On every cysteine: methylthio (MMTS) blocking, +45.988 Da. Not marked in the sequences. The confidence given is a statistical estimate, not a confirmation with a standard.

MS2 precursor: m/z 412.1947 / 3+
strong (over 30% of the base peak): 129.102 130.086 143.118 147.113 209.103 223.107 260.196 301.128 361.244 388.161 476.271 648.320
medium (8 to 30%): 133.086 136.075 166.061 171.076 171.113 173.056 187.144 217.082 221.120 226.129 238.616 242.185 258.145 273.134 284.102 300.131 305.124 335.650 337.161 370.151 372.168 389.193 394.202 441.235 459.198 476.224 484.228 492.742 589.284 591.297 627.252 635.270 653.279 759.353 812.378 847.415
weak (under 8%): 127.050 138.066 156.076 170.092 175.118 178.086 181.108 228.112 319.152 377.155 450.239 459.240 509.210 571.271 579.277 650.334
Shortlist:
* SYHAQGDN[Deamidated]TLK 99%
Modifications: deamidation on N8 | Mass error: -0.3 ppm | Bond coverage: 9 of 10 | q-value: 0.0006 | Protein match: MalT-like TPR region domain-containing protein (AXG93_4295s1260, A0A176WC15) | Species: Marchantia polymorpha | Stretches of unproven order: S1-Y2
Annotated peaks: 129.10 y1-H2O, 130.09 y1-NH3, 136.08 imm Y, 147.11 y1, 173.06 internal GD, 181.11 internal HA-CO, 209.10 internal HA, 217.08 internal N[Deamidated]T, 223.11 a2, 242.19 y2-H2O, 260.20 y2, 273.13 internal YH-CO, 301.13 internal YH, 337.16 internal HAQ, 361.24 y3, 370.15 b3-H2O, 372.17 internal YHA, 388.16 b3, 459.20 b4, 459.24 y4-NH3, 476.27 y4, 484.23 y9-NH3^2+, 492.74 y9^2+, 591.30 y5, 627.25 b6-NH3, 648.32 y6, 759.35 y7-NH3, 847.42 y8

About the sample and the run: The sample material stems from Marchantia polymorpha. The proteins were cleaved with trypsin. Mass spectrometer: Orbitrap Exploris 480. Fragmentation method: HCD.